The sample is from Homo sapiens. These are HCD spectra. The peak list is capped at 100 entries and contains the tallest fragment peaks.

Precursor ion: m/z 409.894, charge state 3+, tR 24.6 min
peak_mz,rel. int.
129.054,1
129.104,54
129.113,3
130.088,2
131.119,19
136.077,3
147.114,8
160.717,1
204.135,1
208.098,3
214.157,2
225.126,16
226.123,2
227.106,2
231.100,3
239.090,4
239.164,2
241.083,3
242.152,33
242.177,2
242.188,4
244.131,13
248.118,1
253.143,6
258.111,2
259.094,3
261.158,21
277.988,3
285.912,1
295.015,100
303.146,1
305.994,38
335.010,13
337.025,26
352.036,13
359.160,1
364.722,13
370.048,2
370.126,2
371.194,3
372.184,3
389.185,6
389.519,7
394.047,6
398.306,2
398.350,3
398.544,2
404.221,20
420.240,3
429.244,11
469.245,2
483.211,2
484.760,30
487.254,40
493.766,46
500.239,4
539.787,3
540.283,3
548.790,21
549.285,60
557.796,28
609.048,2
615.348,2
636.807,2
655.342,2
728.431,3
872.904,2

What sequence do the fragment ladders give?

Neutral precursor mass: 1226.660 Da, from m/z 409.894 at charge 3+.

y series, reading in from the C-terminus, initial value water plus a proton (19.018):
y1 147.114: +128.096 = K
y2 261.158: +114.044 = N
y4 487.254: +226.096 = perhaps E + P (order unknown)
y5 615.348: +128.094 = K
y6 728.431: +113.083 = L/I
From the final y ion to the full peptide (MH+): 499.24 = a gap, not read here

In the b series, reading runs from the N-terminus and begins at a proton (1.007):
b2 242.152: +241.145 = perhaps L/I + Q (order unknown)
b3 371.194: +129.042 = E
b4 500.239: +129.045 = E

From these steps alone: <gap 241.145>EELK<gap 226.096>NK. L is written for L/I.

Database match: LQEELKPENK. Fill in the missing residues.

LQ weighs 241.143, for the gap of 241.145.
PE weighs 226.095, for the gap of 226.096.
Calculated mass 1226.651 Da; observed 1226.660 Da.

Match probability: 0.99
Fragment annotation: 129.10: y1-H2O, 130.09: y1-NH3, 147.11: y1, 214.16: a2, 225.13: b2-NH3, 227.11: internal PE, 231.10: internal EE-CO, 241.08: internal EE-H2O, 242.15: b2, 242.19: internal LK, 244.13: y4++, 258.11: internal QE, 259.09: internal EE, 261.16: y2, 364.72: y6++, 371.19: b3, 404.22: precursor-NH3+++, 420.24: y7-H2O++, 429.24: y7++, 469.25: y4-H2O, 483.21: b4-NH3, 484.76: y8-H2O++, 487.25: y4, 493.77: y8++, 500.24: b4, 548.79: y9-H2O++, 549.29: y9-NH3++, 557.80: y9++, 615.35: y5, 728.43: y6